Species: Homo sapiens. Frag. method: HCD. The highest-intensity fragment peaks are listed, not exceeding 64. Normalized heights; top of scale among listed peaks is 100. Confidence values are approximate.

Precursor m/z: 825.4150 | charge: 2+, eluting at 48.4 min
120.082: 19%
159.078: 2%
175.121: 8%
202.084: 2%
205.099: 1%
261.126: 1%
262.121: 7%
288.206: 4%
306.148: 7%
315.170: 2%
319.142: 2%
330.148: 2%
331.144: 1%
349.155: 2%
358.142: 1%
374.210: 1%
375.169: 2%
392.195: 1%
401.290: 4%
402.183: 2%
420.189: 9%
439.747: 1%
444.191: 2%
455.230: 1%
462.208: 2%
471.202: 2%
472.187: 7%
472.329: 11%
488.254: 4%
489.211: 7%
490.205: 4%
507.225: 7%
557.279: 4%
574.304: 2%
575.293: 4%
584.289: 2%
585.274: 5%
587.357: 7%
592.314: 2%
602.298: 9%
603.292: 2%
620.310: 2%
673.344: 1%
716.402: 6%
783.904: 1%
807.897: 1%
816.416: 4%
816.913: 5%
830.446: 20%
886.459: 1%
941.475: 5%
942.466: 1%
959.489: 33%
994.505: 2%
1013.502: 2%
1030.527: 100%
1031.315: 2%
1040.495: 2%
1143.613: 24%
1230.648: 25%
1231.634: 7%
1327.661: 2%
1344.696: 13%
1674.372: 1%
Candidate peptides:
  TGFNSIAENEDALLR (secure, 99%)
Mods: none | Molecular formula: C70H112N20O26 | Monoisotopic mass: 1648.8057 Da | Precursor error: +5.9 ppm | Protein: Neuronal acetylcholine receptor subunit beta-3 (CHRNB3, Q05901) | Precursor neutral mass: 1648.815 Da | Order not fixed by the main ion series: T1-G2
Matched peaks:
120.082: 19% <imm. F>
159.078: 2% <b2>
175.121: 8% <y1>
202.084: 2% <int(NS)>
205.099: 1% <int(GF)>
261.126: 1% <unknown>
262.121: 7% <int(FN)>
288.206: 4% <y2>
306.148: 7% <b3>
315.170: 2% <int(NSI)>
319.142: 2% <int(GFN)>
330.148: 2% <unknown>
331.144: 1% <int(FNS-H2O)>
349.155: 2% <int(FNS)>
358.142: 1% <unknown>
374.210: 1% <unknown>
375.169: 2% <unknown>
392.195: 1% <a4>
401.290: 4% <y3>
402.183: 2% <b4-H2O>
420.189: 9% <b4>
439.747: 1% <unknown>
444.191: 2% <unknown>
455.230: 1% <unknown>
462.208: 2% <unknown>
471.202: 2% <unknown>
472.187: 7% <unknown>
472.329: 11% <y4>
488.254: 4% <unknown>
489.211: 7% <b5-H2O>
490.205: 4% <unknown>
507.225: 7% <b5>
557.279: 4% <unknown>
574.304: 2% <unknown>
575.293: 4% <unknown>
584.289: 2% <unknown>
585.274: 5% <unknown>
587.357: 7% <y5>
592.314: 2% <a6>
602.298: 9% <b6-H2O>
603.292: 2% <unknown>
620.310: 2% <b6>
673.344: 1% <b7-H2O>
716.402: 6% <y6>
783.904: 1% <unknown>
807.897: 1% <unknown>
816.416: 4% <parent-H2O 2+>
816.913: 5% <parent-NH3 2+>
830.446: 20% <y7>
886.459: 1% <unknown>
941.475: 5% <y8-H2O>
942.466: 1% <y8-NH3>
959.489: 33% <y8>
994.505: 2% <unknown>
1013.502: 2% <y9-NH3>
1030.527: 100% <y9>
1031.315: 2% <unknown>
1040.495: 2% <unknown>
1143.613: 24% <y10>
1230.648: 25% <y11>
1231.634: 7% <unknown>
1327.661: 2% <y12-NH3>
1344.696: 13% <y12>
1674.372: 1% <unknown>